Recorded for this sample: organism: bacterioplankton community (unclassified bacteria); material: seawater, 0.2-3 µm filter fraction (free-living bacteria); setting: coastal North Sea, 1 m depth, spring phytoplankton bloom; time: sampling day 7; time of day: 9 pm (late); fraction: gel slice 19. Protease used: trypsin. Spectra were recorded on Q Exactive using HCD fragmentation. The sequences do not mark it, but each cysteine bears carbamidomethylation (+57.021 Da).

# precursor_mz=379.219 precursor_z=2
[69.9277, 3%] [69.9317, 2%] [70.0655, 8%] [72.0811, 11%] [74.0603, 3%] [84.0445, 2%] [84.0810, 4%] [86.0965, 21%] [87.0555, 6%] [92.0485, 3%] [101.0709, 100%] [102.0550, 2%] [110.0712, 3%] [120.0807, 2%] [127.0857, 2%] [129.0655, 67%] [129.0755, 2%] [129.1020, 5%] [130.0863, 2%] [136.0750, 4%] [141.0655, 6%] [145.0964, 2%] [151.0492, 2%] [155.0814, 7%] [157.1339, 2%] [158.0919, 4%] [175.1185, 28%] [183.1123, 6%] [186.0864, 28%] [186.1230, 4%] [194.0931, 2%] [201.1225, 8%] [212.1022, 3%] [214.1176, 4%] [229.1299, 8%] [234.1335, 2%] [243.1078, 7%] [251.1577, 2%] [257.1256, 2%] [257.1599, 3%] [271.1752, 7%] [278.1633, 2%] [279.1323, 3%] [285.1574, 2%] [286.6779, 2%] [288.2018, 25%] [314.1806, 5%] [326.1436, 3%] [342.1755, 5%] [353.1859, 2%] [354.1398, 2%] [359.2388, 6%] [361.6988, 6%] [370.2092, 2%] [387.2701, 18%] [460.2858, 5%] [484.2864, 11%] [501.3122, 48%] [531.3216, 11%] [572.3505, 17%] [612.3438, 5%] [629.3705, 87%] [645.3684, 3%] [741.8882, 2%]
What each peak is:
mz,ion
175.1185,y1
288.2018,y2
387.2701,y3
501.3122,y4
251.1577,y4²⁺
572.3505,y5
286.6779,y5²⁺
629.3705,y6
129.0655,b2
186.0864,b3
257.1256,b4
271.1752,y2-NH3
484.2864,y4-NH3
278.1633,y5-NH3²⁺
612.3438,y6-NH3
354.1398,b5-NH3
101.0709,a2
158.0919,a3
229.1299,a4
370.2092,precursor-H2O²⁺
186.1230,internal NV-CO
214.1176,internal NV
243.1078,internal GAN
342.1755,internal GANV
72.0811,immonium V
86.0965,immonium L/I
87.0555,immonium N
ID: GAGANVLR
Confidence in the match: very strong, 98%
Elemental formula: C31H56N12O10
Calculated mass: 756.4242 Da
Explained intensity: 79%
Bond coverage: 6 of 7
Measured neutral mass: 756.423 Da
Residues whose order the peaks leave open: G1-A2